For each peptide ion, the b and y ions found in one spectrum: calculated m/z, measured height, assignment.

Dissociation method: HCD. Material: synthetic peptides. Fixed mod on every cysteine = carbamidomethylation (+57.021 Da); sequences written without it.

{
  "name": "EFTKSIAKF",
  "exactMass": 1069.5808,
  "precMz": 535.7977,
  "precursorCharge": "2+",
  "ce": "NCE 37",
  "peak_list": {"166.086": [100, "y1"], "294.181": [79, "y2"], "794.477": [48, "y7"], "365.218": [39, "y3"], "565.334": [39, "y5"], "277.118": [38, "b2"], "693.429": [31, "y6"], "593.293": [25, "b5"], "453.258": [20, "b8^2"], "478.302": [12, "y4"], "397.742": [11, "y7^2"], "506.261": [10, "b4"], "706.377": [9, "b6"], "378.166": [8, "b3"], "777.414": [6, "b7"], "347.218": [5, "y6^2"]}
}

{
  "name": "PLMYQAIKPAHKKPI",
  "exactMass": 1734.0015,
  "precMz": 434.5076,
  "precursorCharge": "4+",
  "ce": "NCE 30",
  "peak_list": {"229.155": [100, "y2"], "211.144": [44, "b2"], "551.858": [44, "y10^2"], "342.185": [36, "b3"], "459.798": [31, "y8^2"], "395.750": [28, "y7^2"], "697.419": [28, "y12^2"], "790.493": [24, "y7"], "508.962": [18, "y13^3"], "615.888": [18, "y11^2"], "357.250": [16, "y3"], "505.248": [16, "b4"], "516.340": [14, "y9^2"], "465.282": [12, "y12^3"], "485.345": [10, "y4"], "546.657": [9, "y14^3"], "762.940": [9, "y13^2"], "311.705": [8, "y5^2"], "633.307": [7, "b5"], "704.344": [7, "b6"], "502.959": [6, "b13^3"], "368.241": [5, "y10^3"], "622.404": [5, "y5"], "132.102": [4, "y1"], "918.588": [4, "y8"], "344.562": [3, "y9^3"], "557.310": [3, "b10^2"], "417.562": [2, "b11^3"], "535.310": [2, "b14^3"], "689.887": [2, "b12^2"], "693.441": [2, "y6"], "817.428": [2, "b7"], "1102.709": [2, "y10"], "753.934": [1, "b13^2"]}
}

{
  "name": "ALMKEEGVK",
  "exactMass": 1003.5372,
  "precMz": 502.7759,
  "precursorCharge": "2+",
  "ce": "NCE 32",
  "peak_list": {"820.423": [100, "y7"], "689.383": [55, "y6"], "410.715": [38, "y7^2"], "561.288": [29, "y5"], "185.128": [27, "b2"], "147.113": [22, "y1"], "467.257": [19, "y8^2"], "303.203": [12, "y3"], "432.245": [12, "y4"], "759.371": [9, "b7"], "345.195": [6, "y6^2"], "858.439": [6, "b8"], "702.349": [5, "b6"], "933.507": [5, "y8"], "316.169": [4, "b3"], "573.307": [4, "b5"]}
}